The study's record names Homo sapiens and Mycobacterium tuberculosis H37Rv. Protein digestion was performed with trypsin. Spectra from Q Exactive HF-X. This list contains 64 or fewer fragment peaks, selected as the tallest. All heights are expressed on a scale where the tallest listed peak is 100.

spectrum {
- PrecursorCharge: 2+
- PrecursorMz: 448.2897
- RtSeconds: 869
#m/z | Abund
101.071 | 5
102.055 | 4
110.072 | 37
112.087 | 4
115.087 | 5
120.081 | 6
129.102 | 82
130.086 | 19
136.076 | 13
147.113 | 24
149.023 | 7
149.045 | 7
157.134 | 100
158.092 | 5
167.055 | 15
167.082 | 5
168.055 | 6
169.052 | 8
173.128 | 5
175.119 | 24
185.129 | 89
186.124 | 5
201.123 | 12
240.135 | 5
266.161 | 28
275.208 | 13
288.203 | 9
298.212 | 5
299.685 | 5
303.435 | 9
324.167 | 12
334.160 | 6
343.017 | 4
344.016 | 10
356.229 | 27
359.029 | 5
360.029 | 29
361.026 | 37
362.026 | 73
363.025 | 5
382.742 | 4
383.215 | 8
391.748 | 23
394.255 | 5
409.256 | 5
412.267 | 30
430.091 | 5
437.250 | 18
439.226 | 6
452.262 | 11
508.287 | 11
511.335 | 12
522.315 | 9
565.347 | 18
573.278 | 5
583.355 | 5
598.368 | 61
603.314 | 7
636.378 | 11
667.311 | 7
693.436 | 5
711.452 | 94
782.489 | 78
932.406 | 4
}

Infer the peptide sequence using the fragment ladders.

The precursor's neutral mass is 894.565 Da, given m/z 448.2897 and charge 2+.

Beginning at water plus a proton (19.018), read the y ions from the C-terminus:
y1 147.113: +128.095 = K
y2 275.208: +128.095 = K
y3 412.267: +137.059 = H
y4 511.335: +99.068 = V
y5 598.368: +87.033 = S
y6 711.452: +113.084 = L/I
y7 782.489: +71.037 = A
Going from the last y ion to the whole peptide (MH+): 113.08 = L/I

The b ions, taken from the N-terminus, build up from a proton (1.007):
b2 185.129: +184.122 = maybe A + L/I; order not shown
b3 298.212: +113.083 = L/I

With a calculated mass of 894.565 Da, IALSVHKK is the matched peptide. The ladders do not distinguish L from I.

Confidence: 99%
Ion assignments:
157.134 → a2
711.452 → y6
185.129 → b2
129.102 → y1-18
782.489 → y7
598.368 → y5
110.072 → immonium H
412.267 → y3
266.161 → HK internal
356.229 → y6^2+
147.113 → y1
391.748 → y7^2+
130.086 → y1-17
437.250 → LSVH internal
275.208 → y2
511.335 → y4
324.167 → SVH internal
201.123 → LS internal
452.262 → SVHK internal
298.212 → b3
299.685 → y5^2+
693.436 → y6-18
394.255 → y3-18
173.128 → LS-28 internal
382.742 → y7-18^2+